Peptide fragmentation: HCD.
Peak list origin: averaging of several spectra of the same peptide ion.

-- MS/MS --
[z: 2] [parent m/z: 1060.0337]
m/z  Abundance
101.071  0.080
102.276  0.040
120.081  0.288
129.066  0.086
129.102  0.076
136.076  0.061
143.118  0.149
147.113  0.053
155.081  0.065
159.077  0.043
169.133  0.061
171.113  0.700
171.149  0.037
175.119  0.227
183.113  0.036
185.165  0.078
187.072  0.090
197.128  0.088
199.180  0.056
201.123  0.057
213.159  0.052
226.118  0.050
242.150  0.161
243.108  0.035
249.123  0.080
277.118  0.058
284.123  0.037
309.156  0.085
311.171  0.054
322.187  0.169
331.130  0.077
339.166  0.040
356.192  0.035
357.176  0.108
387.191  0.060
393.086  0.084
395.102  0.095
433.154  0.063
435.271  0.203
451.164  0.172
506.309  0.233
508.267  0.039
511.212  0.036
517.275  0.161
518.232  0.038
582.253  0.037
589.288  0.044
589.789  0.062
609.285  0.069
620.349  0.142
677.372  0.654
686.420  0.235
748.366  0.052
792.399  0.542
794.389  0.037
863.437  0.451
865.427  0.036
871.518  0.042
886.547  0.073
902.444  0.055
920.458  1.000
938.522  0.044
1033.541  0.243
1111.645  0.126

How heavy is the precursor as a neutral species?
M = (m/z − 1.00728) × 2 = 2118.053 Da.

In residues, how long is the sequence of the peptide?
The peptide has 20 residues.

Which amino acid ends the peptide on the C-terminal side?
Arginine (R)

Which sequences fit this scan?
* QGDLVC(cam)LDGKLGADGNALFR (99%)

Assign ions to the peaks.
920.458 (y9); 171.113 (int(LG)); 677.372 (y6); 792.399 (y7); 863.437 (y8); 120.081 (F immonium); 1033.541 (y10); 506.309 (y4); 175.119 (y1); 435.271 (y3); 322.187 (y2); 242.150 (int(LGA)); 517.275 (y10++); 143.118 (int(LG-CO)); 620.349 (y5); 357.176 (int(LGAD)); 187.072 (int(AD)); 129.066 (int(GA)); 101.071 (a1); 185.165 (int(LV-CO)); 902.444 (y9-H2O); 213.159 (int(LV)); 159.077 (int(AD-CO)); 508.267 (y10-H2O++); 356.192 (int(GNAL)); 243.108 (int(GNA))